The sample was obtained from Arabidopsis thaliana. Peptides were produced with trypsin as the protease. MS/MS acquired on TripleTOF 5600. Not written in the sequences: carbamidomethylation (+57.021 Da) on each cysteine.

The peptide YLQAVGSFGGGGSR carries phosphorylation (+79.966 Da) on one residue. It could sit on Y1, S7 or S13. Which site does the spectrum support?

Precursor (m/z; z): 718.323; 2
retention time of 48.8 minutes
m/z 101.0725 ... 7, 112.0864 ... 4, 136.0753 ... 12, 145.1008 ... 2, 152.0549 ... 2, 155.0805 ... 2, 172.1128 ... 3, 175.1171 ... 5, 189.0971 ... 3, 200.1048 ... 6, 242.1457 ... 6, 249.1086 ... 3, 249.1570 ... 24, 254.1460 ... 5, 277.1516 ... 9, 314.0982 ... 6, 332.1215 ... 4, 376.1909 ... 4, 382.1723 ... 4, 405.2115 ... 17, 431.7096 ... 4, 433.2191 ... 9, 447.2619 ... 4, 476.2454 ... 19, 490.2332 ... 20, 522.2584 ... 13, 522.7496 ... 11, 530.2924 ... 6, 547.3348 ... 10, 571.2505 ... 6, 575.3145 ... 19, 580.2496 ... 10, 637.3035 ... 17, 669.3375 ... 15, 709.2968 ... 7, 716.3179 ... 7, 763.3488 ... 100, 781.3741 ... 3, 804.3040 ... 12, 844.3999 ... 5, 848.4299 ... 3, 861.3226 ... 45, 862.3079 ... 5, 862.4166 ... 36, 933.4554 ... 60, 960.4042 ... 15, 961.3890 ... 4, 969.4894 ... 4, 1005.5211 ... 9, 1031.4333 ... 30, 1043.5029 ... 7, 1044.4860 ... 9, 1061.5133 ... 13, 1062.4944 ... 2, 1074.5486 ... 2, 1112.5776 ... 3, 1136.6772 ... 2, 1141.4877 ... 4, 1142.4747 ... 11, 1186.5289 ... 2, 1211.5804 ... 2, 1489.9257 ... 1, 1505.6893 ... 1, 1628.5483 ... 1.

The answer is S7, corresponding to YLQAVGS[+79.9663]FGGGGSR. Putting the modification on S7 matches b5 at 575.3145, y9 at 861.3226 and y11 at 1031.4333; putting it on Y1 does not. The ions y5 at 433.2191, y6 at 490.2332 and y7 at 637.3035 fit S7 and not S13.

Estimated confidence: confident
Identified fragments: 112.0864 [imm R-NH3], 136.0753 [imm Y], 175.1171 [y1], 249.1570 [a2], 277.1516 [b2], 376.1909 [y4], 382.1723 [y9-H3PO4++], 405.2115 [b3], 431.7096 [y10-H3PO4++], 433.2191 [y5], 476.2454 [b4], 490.2332 [y6], 571.2505 [y12-H2O++], 575.3145 [b5], 580.2496 [y12++], 637.3035 [y7], 669.3375 [p-H3PO4++], 763.3488 [y9-H3PO4], 804.3040 [y8], 848.4299 [b8-H3PO4], 861.3226 [y9], 862.4166 [y10-H3PO4], 933.4554 [y11-H3PO4], 960.4042 [y10], 1031.4333 [y11], 1061.5133 [y12-H3PO4], 1141.4877 [y12-H2O], 1142.4747 [y12-NH3]